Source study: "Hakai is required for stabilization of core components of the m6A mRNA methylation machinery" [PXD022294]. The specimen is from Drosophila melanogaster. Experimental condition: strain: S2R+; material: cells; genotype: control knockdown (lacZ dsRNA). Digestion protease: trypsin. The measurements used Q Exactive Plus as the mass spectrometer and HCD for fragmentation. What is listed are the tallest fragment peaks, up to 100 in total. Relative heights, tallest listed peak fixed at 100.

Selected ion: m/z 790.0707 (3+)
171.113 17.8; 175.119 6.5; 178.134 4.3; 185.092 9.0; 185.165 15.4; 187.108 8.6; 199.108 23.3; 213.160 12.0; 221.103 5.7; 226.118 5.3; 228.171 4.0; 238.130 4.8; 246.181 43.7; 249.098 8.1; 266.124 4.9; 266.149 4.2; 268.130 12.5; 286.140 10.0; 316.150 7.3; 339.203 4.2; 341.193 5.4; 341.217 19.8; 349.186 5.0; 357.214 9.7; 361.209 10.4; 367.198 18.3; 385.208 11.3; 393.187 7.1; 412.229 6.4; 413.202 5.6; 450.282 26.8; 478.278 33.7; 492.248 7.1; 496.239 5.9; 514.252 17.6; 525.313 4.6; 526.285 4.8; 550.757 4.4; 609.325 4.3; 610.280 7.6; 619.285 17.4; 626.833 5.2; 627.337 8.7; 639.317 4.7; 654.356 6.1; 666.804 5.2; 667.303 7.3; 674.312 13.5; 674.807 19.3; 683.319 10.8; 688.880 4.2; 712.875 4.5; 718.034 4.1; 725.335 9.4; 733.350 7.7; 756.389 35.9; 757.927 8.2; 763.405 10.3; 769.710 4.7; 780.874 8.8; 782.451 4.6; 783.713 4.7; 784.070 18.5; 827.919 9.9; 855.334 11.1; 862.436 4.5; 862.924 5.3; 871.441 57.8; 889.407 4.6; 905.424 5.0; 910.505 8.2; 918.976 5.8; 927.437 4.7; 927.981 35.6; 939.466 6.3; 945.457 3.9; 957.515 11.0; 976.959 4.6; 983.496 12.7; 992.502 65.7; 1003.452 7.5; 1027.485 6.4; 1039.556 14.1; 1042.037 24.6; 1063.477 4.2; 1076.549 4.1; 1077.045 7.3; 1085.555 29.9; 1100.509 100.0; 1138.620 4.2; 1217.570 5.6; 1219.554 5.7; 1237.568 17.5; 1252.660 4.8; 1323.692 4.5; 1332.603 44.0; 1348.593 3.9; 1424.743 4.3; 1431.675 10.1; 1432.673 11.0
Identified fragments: 992.502 = y(18)(2+); 871.441 = y(16)(2+); 756.389 = y(21)(3+); 927.981 = y(17)(2+); 1085.555 = y(20)(2+); 1042.037 = y(19)(2+); 199.108 = b(2); 784.070 = precursor-H2O(3+); 367.198 = b(4)-H2O; 171.113 = a(2); 514.252 = b(5); 1039.556 = y(9); 983.496 = y(18)-H2O(2+); 268.130 = b(3)-H2O; 385.208 = b(4); 763.405 = y(14)(2+); 286.140 = b(3); 827.919 = y(15)(2+); 357.214 = a(4); 185.092 = int PS; 627.337 = b(6); 187.108 = int SV; 910.505 = y(8); 1077.045 = y(20)-NH3(2+); 316.150 = int SVE; 412.229 = y(4); 1027.485 = b(10)-H2O; 654.356 = y(6); 496.239 = b(5)-H2O; 918.976 = y(17)-H2O(2+); 413.202 = int PSVE; 341.193 = y(3); 862.924 = y(16)-NH3(2+); 626.833 = y(11)(2+); 266.124 = int AGH; 1252.660 = y(11); 526.285 = int PSVEL; 782.451 = y(7); 525.313 = y(5); 862.436 = y(16)-H2O(2+); 1323.692 = y(12); 712.875 = y(13)(2+); 609.325 = b(6)-H2O; 1424.743 = y(13); 1138.620 = y(10); 1076.549 = y(20)-H2O(2+)
Best hit: TPSVELSETTANVEQKEIAGHK
Confidence: almost certain
Could also be: none found
Mods: none
Formula: C100H166N28O38
Mass error: -0.6 ppm
Share of listed intensity explained: 48%
Backbone bonds with an ion: 19 of 21
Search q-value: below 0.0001
Neutral mass: 2367.190 Da
Order not shown by the fragments: G20-K22
Apparently also in the isolation window: LVQHPNSYFMDVK, charge 2, m/z 789.40; its peaks: 213.160 = b(2); 246.181 = y(2); 341.217 = b(3); 361.209 = y(3); 478.278 = b(4); 492.248 = y(4); 639.317 = y(5); 889.407 = y(7); 939.466 = b(8); 1003.452 = y(8); 1100.509 = y(9); 1217.570 = b(10); 1237.568 = y(10); 1332.603 = b(11); 1431.675 = b(12)